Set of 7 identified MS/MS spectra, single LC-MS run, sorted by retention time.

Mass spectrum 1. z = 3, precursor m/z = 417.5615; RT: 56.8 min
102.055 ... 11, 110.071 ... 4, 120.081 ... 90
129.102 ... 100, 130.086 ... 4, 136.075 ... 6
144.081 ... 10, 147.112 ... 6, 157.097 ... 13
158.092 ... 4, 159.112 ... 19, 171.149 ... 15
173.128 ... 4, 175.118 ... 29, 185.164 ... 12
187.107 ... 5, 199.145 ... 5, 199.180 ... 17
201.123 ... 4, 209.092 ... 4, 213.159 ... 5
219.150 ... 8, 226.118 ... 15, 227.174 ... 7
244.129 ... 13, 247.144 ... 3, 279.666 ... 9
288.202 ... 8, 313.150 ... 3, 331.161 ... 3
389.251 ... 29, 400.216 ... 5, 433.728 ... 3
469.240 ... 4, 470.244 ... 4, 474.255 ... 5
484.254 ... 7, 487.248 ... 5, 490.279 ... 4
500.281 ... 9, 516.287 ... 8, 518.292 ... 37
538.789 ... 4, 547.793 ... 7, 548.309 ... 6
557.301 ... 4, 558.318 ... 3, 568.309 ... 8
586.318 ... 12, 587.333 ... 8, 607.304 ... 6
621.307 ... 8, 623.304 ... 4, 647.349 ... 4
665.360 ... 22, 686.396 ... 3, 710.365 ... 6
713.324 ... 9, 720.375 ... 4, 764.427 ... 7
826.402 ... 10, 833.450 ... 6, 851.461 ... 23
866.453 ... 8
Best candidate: GVDKSVFETLR
Probability: 99%
Intensity explained: 67%
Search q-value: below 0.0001
Annotated peaks: [(102.055, "immonium E"), (120.081, "immonium F"), (129.102, "a2"), (157.097, "b2"), (158.092, "y1-NH3"), (159.112, "internal-SV-CO"), (175.118, "y1"), (187.107, "internal-SV"), (219.150, "internal-VF-CO"), (244.129, "b5(2+)"), (247.144, "internal-VF"), (288.202, "y2"), (313.150, "internal-DKS-H2O"), (331.161, "internal-DKS"), (389.251, "y3"), (400.216, "b4"), (469.240, "b5-H2O"), (487.248, "b5"), (490.279, "y8(2+)"), (500.281, "y4-H2O"), (518.292, "y4"), (547.793, "y9(2+)"), (568.309, "b6-H2O"), (586.318, "b6"), (647.349, "y5-H2O"), (665.360, "y5"), (764.427, "y6"), (833.450, "y7-H2O"), (851.461, "y7")]

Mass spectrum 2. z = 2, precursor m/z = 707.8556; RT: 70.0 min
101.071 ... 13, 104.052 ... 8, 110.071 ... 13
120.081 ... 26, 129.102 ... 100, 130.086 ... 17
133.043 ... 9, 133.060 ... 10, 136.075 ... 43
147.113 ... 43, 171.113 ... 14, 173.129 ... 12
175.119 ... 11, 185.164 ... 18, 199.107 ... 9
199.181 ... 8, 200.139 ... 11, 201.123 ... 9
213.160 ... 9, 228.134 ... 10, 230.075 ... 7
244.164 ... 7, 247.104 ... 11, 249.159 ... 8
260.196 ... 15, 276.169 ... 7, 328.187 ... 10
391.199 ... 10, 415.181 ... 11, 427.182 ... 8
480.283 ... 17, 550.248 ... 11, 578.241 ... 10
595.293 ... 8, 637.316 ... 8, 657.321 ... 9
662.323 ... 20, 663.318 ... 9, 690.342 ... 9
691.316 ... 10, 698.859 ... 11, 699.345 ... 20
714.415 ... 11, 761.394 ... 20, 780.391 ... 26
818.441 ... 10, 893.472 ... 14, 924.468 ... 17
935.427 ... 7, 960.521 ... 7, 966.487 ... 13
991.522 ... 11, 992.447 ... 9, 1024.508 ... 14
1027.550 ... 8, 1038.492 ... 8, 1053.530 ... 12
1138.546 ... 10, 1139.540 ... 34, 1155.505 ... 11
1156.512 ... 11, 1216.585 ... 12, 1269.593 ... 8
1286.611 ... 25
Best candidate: KFDMLNADGYLK
Probability: 99%
Intensity explained: 51%
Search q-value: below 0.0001
Annotated peaks: [(104.052, "immonium M"), (120.081, "immonium F"), (129.102, "y1-H2O"), (130.086, "y1-NH3"), (136.075, "immonium Y"), (147.113, "y1"), (260.196, "y2"), (276.169, "b2"), (391.199, "b3"), (480.283, "y4"), (698.859, "p-H2O(2+)"), (699.345, "p-NH3(2+)"), (780.391, "y7"), (893.472, "y8"), (935.427, "b8"), (992.447, "b9"), (1024.508, "y9"), (1139.540, "y10"), (1155.505, "b10"), (1156.512, "b10 M+1"), (1269.593, "y11-NH3"), (1286.611, "y11")]

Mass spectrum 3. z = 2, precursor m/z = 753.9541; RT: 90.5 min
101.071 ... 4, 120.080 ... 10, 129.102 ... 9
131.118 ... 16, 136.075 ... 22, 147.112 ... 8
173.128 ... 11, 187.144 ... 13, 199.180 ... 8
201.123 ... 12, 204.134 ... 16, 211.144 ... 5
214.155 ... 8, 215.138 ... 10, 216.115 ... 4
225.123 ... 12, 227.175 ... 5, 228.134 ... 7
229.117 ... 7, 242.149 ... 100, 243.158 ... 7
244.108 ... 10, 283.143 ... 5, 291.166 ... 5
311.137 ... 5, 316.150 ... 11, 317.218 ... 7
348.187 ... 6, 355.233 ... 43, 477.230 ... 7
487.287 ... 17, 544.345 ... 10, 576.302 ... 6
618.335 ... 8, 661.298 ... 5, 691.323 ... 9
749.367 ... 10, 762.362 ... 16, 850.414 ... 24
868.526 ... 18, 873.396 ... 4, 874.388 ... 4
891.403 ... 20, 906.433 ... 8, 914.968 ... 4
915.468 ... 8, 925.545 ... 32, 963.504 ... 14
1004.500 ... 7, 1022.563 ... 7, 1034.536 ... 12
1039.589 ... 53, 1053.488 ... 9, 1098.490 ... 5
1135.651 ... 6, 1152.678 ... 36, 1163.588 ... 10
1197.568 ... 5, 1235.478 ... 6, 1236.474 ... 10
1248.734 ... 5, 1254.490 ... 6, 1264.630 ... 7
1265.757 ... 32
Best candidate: IQIINGPNINLLGK
Probability: 90%
Lower-ranked matches: IQIINGPNLNLLGK 10%
Intensity explained: 52%
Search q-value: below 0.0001
Annotated peaks for the leading candidate: [(101.071, "immonium Q"), (129.102, "y1-H2O"), (147.112, "y1"), (199.180, "internal-II-CO"), (204.134, "y2"), (214.155, "a2"), (225.123, "b2-NH3"), (227.175, "internal-II"), (228.134, "internal-IN"), (242.149, "b2"), (317.218, "y3"), (355.233, "b3"), (544.345, "y5"), (868.526, "y8"), (925.545, "y9"), (1022.563, "y10-NH3"), (1039.589, "y10"), (1135.651, "y11-NH3"), (1152.678, "y11"), (1248.734, "y12-NH3"), (1265.757, "y12")]
Probably mixed in: GWTEALTMMPVGSK/2 at m/z 754.36, with b2 244.108, y3 291.166, y5 487.287, y7 749.367, y8 850.414, y9 963.504, y10 1034.536, y12 1264.630

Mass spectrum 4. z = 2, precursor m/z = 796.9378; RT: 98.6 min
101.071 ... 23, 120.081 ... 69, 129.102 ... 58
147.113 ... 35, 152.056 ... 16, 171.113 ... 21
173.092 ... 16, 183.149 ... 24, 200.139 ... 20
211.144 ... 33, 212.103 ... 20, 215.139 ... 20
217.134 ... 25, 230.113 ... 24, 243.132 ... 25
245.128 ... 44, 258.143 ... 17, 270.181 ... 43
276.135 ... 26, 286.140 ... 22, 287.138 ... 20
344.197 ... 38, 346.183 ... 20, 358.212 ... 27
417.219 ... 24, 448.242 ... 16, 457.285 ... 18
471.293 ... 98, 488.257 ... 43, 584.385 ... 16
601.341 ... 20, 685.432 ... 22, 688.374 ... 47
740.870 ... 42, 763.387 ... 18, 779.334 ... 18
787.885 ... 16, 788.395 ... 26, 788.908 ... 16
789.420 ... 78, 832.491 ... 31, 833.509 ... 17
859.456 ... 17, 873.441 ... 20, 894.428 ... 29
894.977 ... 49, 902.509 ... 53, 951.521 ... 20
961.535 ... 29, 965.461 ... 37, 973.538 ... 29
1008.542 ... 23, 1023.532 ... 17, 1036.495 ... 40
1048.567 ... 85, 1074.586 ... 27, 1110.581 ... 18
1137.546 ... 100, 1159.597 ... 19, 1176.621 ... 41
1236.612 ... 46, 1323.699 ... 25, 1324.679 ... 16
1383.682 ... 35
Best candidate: LGVFQSEFTLPGGIK
Probability: 99%
Intensity explained: 31%
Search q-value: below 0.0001
Annotated peaks: [(101.071, "immonium Q"), (120.081, "immonium F"), (129.102, "y1-H2O"), (147.113, "y1"), (171.113, "b2"), (212.103, "internal-PGG"), (270.181, "b3"), (471.293, "y5"), (584.385, "y6"), (685.432, "y7"), (832.491, "y8"), (961.535, "y9"), (1048.567, "y10"), (1159.597, "y11-NH3"), (1176.621, "y11"), (1323.699, "y12")]
Probably mixed in: IEASVTNLAGETQTAITSLAAGNR/3 at m/z 796.75, with b2 243.132, y3 346.183, y4 417.219, y5 488.257, y6 601.341, y7 688.374, y8 789.420, y9 902.509, y10 973.538, y11 1074.586

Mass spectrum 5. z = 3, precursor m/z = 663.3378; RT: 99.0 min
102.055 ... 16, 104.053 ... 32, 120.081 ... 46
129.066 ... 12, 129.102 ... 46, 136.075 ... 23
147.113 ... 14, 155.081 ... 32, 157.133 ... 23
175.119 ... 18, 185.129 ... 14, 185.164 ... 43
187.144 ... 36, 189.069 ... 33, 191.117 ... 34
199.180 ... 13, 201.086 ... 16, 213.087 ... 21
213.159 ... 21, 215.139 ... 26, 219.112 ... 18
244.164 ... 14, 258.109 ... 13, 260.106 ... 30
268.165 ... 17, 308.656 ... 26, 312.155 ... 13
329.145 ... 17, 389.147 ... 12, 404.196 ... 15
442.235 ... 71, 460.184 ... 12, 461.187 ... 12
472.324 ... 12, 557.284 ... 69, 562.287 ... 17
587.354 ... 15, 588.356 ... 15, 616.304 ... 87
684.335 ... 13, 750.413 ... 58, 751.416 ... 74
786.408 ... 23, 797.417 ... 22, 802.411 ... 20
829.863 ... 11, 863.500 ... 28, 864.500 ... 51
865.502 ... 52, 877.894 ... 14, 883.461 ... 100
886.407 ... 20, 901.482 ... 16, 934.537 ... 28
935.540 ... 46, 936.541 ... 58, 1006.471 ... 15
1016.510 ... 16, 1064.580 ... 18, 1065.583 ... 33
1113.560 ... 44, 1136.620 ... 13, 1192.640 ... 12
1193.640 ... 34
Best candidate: ALYDVLDTDVPGLPQSER
Probability: 90%
Intensity explained: 25%
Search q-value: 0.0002
Annotated peaks: [(102.055, "immonium E"), (136.075, "immonium Y"), (157.133, "a2"), (175.119, "y1"), (185.129, "b2"), (268.165, "internal-PGL"), (308.656, "y5(2+)"), (312.155, "internal-DVP"), (442.235, "y8(2+)"), (562.287, "b5"), (616.304, "y5"), (786.408, "y7"), (883.461, "y8"), (1006.471, "b9")]

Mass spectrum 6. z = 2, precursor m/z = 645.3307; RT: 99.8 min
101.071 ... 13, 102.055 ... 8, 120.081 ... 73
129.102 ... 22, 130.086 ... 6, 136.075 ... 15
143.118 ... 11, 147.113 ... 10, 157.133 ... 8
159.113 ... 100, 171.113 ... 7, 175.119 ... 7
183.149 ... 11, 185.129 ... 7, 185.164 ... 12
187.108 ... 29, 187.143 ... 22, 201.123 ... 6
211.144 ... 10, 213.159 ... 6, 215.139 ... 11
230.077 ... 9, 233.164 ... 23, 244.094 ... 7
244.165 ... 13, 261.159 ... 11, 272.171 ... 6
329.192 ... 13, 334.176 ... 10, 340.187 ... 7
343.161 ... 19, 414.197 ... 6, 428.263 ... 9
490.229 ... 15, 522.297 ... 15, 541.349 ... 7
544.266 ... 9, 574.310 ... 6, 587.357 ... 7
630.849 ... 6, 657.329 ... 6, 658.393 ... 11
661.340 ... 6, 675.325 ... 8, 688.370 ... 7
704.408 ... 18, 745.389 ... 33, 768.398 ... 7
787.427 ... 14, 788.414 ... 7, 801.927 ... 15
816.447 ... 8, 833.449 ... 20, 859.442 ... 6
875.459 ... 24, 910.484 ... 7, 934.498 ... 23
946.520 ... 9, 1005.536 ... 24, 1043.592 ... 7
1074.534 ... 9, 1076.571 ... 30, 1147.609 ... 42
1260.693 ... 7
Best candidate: MDPLEYLVPGR
Probability: 90%
Intensity explained: 14%
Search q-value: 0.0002
Annotated peaks: [(102.055, "immonium E"), (136.075, "immonium Y"), (175.119, "y1"), (329.192, "y3"), (428.263, "y4"), (522.297, "y9(2+)"), (541.349, "y5"), (704.408, "y6"), (833.449, "y7"), (946.520, "y8"), (1043.592, "y9")]
Probably mixed in: SVFLNDIAAAFEASQKPK/3 at m/z 646.01, with y1 147.113, b2 187.108, y2 244.165, b3 334.176, y7 787.427, y8 934.498, y9 1005.536, y10 1076.571, y11 1147.609, y12 1260.693

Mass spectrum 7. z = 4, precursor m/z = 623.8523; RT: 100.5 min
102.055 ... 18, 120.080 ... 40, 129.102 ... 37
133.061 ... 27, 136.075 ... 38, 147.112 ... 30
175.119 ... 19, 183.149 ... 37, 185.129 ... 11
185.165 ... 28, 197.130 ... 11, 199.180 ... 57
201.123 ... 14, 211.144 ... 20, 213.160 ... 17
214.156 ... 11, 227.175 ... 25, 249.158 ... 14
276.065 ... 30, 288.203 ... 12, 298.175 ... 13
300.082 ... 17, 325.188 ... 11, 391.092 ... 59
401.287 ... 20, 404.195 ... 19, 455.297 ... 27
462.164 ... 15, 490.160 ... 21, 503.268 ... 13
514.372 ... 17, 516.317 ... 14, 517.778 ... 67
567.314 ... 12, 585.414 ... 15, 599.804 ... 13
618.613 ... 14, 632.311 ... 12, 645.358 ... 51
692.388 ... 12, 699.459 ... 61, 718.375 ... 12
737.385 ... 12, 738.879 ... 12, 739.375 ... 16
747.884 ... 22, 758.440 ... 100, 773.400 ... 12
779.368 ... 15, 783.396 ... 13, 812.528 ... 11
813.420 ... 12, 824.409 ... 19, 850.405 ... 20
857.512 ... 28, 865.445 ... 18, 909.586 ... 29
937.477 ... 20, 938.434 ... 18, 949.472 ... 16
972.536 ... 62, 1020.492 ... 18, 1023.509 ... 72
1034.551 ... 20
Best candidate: QINEEIVRDTVASGAPINAILLR
Probability: 90%
Intensity explained: 18%
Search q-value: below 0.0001
Annotated peaks: [(102.055, "immonium E"), (175.119, "y1"), (214.156, "a2"), (288.203, "y2"), (401.287, "y3"), (455.297, "y8(2+)"), (514.372, "y4"), (585.414, "y5"), (599.804, "b10(2+)"), (699.459, "y6"), (747.884, "b14-H2O(2+)"), (783.396, "b15-H2O(2+)"), (812.528, "y7"), (909.586, "y8")]

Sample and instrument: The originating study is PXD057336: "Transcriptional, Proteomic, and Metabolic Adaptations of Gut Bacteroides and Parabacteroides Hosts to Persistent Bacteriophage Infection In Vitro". Digestion enzyme: trypsin. Run on Orbitrap Exploris 480, fragmented with HCD.